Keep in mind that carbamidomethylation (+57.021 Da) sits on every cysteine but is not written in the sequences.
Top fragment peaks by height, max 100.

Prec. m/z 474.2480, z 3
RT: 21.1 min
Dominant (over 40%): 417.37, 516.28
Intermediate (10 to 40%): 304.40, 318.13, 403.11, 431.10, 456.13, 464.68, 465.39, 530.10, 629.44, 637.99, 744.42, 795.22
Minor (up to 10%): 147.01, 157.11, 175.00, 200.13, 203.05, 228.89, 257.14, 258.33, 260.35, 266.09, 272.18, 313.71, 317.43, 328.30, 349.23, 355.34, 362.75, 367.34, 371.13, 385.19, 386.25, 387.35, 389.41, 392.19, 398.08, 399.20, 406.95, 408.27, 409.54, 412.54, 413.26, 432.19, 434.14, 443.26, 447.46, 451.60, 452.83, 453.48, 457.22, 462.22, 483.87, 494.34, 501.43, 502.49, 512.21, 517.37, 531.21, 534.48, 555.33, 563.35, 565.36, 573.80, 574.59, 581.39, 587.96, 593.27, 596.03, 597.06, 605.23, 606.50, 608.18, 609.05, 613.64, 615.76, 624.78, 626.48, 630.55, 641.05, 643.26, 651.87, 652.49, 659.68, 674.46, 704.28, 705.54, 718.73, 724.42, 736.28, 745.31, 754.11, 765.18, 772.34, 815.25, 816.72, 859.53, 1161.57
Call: RPITSAADM(ox)AMLK - 95%
Modifications: oxidation on M9; Elemental formula: C59H105N17O19S2; Organism: Anaerotignum neopropionicum
Peak assignments:
  462.22 y4
  724.42 y6
  362.75 y6++
  795.22 y7
  367.34 b3
  555.33 b5
  626.48 b6
  313.71 b6++
  581.39 b11++
  637.99 b12++

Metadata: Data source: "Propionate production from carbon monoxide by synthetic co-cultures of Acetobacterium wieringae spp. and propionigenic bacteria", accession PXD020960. Organisms in this study: Acetobacterium wieringae and Anaerotignum neopropionicum DSM 3847. The sample: strain: Acetobacterium wieringae strain JM + Anaerotignum neopropionicum DSM 3847; material: cell pellet; treatment: carbon monoxide with 20 mM acetate; medium: basal medium with 1 mM formate, 0.1 g/L yeast extract, 20 mM acetate, CO/N2/CO2 (50:30:20) headspace; time: day 15; extract: SDS lysate, in-gel trypsin digest; fraction: gel slice 3. For digestion, trypsin was used. Instrument used: LTQ Orbitrap. Fragmentation used: CID. Fragment m/z values are accurate only to about 0.5.